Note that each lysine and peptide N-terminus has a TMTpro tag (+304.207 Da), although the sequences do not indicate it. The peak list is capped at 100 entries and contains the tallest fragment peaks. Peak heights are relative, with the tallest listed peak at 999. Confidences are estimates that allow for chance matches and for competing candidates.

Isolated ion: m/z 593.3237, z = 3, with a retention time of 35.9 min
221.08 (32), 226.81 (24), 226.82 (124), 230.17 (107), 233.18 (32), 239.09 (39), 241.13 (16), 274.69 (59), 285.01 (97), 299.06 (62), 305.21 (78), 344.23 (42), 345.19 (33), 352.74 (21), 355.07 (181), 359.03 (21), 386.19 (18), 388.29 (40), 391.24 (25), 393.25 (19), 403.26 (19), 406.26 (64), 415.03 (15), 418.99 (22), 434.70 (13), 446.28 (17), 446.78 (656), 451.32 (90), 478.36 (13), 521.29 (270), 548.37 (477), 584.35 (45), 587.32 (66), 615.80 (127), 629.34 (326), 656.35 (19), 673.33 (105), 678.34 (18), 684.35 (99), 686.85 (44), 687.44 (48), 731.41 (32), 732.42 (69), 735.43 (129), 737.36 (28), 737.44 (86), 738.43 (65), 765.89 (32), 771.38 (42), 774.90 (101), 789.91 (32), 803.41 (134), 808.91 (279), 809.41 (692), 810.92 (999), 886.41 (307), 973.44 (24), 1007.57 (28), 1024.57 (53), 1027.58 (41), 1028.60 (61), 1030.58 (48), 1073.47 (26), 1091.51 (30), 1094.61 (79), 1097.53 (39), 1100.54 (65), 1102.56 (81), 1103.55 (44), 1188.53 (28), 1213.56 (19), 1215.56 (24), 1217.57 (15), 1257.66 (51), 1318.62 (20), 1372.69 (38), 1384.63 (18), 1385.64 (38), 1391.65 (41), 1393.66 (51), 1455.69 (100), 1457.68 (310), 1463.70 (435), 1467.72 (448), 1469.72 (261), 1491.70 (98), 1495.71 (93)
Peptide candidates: {"TDYSDSTRPK": 0.99}
Mass error: -0.6 ppm
Cleavages seen: 9 of 9
Source protein: Uncharacterized protein (Bd1904, Q6MLV0)
Protein positions: 91-100
Residues whose order the peaks leave open: none
Labelled peaks:
446.78 y5++
548.37 y2
629.34 y8++
886.41 b5
521.29 b2
615.80 b8++
684.35 b3
451.32 y1
1094.61 y7
305.21 cleaved tag
587.32 precursor-H2O+++
406.26 b1
274.69 y2++
687.44 y3-NH3
686.85 y9++
344.23 y3-NH3++
771.38 b4
1372.69 y9
345.19 int. STR
1007.57 y6
973.44 b6
352.74 y3++
403.26 y4++
656.35 a3
1213.56 b8-NH3
678.34 y9-NH3++

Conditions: The biological source of the sample is Bdellovibrio bacteriovorus HD100. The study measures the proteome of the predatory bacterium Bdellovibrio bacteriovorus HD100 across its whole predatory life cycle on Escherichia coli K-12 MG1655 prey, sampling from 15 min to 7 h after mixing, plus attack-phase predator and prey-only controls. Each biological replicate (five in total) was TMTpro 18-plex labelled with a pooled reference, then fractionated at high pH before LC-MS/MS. Proteolytic enzyme: trypsin. The mass spectrometer was Orbitrap Fusion Lumos.